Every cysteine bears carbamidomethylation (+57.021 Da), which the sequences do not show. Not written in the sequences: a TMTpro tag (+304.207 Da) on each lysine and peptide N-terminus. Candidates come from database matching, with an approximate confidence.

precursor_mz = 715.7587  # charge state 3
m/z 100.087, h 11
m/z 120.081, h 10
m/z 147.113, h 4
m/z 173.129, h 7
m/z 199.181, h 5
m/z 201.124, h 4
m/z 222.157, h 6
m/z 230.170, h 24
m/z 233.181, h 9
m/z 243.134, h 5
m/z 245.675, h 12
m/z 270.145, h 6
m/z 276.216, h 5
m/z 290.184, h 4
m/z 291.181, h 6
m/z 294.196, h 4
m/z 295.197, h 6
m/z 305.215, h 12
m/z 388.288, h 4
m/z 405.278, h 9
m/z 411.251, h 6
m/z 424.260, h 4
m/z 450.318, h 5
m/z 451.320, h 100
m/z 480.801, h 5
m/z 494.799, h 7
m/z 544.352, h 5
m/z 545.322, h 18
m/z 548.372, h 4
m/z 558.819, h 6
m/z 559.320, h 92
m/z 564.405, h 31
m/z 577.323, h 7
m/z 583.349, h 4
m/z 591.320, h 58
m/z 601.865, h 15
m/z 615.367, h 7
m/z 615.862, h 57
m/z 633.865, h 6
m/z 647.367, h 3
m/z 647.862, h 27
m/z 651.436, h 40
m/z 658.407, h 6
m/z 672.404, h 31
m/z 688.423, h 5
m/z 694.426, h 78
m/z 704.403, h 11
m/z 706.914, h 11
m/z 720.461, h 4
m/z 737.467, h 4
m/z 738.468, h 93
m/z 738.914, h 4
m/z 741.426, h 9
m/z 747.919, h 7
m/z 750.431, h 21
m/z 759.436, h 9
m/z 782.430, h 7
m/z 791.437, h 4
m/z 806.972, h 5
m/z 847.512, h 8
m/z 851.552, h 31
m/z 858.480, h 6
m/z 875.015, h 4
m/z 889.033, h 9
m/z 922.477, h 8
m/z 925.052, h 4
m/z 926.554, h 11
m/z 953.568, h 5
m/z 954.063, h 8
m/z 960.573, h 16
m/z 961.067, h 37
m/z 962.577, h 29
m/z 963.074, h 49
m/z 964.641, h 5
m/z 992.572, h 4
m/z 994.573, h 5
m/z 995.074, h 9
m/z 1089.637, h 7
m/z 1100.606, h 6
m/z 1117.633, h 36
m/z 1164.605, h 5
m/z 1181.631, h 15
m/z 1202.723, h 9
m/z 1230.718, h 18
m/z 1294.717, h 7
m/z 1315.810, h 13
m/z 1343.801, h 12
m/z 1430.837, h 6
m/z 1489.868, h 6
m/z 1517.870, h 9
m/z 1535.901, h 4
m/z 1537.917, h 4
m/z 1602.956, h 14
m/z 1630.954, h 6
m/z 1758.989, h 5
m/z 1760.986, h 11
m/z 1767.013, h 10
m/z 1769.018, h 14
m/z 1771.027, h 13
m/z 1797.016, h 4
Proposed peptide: M[+15.9949]RPSFLEIISSIK (prob. 99%)
Mods: oxidation on M1
Molecular formula: C85[13C]14H167N19[15N]4O26S
Calculated monoisotopic mass: 2144.2524 Da
Error: +0.9 ppm
Matched intensity: 46%
Backbone bonds with an ion: 8 of 12
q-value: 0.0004
Organism: Homo sapiens
Measured neutral mass: 2144.254 Da
Assignments: {"y1": 451.320, "y4": 738.468, "p-CH4SO+++": 694.426, "b7++": 591.320, "y3": 651.436, "b7-CH4SO": 1117.633, "y5": 851.552, "y2": 564.405, "b8++": 647.862, "b8-CH4SO": 1230.718, "b7": 1181.631, "b9-CH4SO": 1343.801, "tag ion": 305.215, "b9++": 704.403, "immonium F": 120.081, "b11-CH4SO": 1517.870, "b5-NH3": 922.477, "y12++": 847.512, "b11-H2O++": 782.430, "b8": 1294.717, "b10++": 747.919, "b12-CH4SO": 1630.954, "b10-CH4SO": 1430.837, "b7-NH3": 1164.605, "y6": 964.641, "b2-CH4SO": 544.352, "y4-H2O": 720.461, "b11++": 791.437, "a1": 424.260, "b10-H2O++": 738.914, "y11": 1537.917}

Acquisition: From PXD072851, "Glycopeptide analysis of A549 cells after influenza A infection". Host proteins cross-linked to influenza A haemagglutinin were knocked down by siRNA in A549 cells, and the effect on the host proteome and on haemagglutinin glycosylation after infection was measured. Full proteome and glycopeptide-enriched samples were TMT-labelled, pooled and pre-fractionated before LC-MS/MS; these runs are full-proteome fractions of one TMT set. The sample: organism: Homo sapiens; influenza A virus; strain: A549; material: cells; fraction: F13. Proteolysis was carried out with trypsin. Fragmentation type: HCD.